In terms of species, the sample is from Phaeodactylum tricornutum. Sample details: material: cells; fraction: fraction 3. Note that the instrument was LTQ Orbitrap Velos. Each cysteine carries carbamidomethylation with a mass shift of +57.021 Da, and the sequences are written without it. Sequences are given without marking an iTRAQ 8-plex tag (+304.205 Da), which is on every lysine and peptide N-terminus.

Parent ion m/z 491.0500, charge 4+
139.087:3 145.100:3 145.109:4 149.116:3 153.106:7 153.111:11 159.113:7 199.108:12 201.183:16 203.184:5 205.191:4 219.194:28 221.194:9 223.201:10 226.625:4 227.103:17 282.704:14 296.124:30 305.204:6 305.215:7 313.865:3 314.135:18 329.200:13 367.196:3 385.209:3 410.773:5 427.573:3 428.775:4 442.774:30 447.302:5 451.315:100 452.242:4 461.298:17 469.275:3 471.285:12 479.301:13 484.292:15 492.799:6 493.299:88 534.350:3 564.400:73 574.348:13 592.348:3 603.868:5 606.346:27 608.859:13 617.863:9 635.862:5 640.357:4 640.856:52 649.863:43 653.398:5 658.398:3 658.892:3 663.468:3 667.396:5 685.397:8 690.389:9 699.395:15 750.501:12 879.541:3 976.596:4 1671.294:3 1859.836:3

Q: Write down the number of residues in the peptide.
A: Length: 9 residues.

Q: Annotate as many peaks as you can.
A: y1 at 451.315, y2 at 564.400, y2^2+ at 282.704, y3 at 663.468, y4 at 750.501, y5 at 879.541, y6 at 976.596, b1 at 452.242, b2^2+ at 442.774, b3^2+ at 493.299, b5^2+ at 606.346, b6^2+ at 649.863, b7^2+ at 699.395, b3-H2O^2+ at 484.292, b6-H2O^2+ at 640.856, b7-H2O^2+ at 690.389, internal TP at 199.108, internal PE at 227.103, internal PES-H2O at 296.124, internal PES at 314.135, internal KT at 534.350, intact tag at 305.215

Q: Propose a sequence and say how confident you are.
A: M[Oxidation]KTPESVLK - confident

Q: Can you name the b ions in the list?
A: b1, b2, b3, b5, b6 and b7.

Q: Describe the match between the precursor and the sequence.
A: A theoretical m/z of 491.0522 puts the error at -4.4 ppm.